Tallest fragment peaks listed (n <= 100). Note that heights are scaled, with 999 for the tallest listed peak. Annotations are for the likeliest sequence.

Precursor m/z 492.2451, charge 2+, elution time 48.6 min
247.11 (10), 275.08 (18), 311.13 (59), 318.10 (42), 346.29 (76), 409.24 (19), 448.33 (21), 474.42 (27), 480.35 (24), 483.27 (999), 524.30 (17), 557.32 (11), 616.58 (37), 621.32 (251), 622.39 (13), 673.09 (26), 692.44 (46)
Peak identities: 483.27 [precursor-H2O++]; 621.32 [y5+]; 346.29 [b3-NH3+]; 311.13 [y5++]; 692.44 [y6+]; 409.24 [y3+]; 275.08 [b2-NH3+]; 622.39 [y5+ isotope]
Assignment: QYAPDYVK
How sure: secure
Also possible: none
Precursor mass error: -0.4 ppm
Intensity explained: 87%
Bonds covered: 3 of 7
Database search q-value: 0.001
Termini: one end was not made by the enzyme

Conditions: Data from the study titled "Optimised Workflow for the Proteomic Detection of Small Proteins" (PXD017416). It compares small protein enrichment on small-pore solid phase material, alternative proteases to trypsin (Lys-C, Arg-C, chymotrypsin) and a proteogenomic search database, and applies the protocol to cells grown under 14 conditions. Conditions of this sample: organism: Bacillus subtilis; strain: 168 trp+; material: cells; extract: Arg-C digest; method: LTQ Orbitrap Elite, CID. The enzyme used for digestion was trypsin. Peptides were fragmented with CID. Fragments were measured at unit resolution, so match them within 0.5 m/z.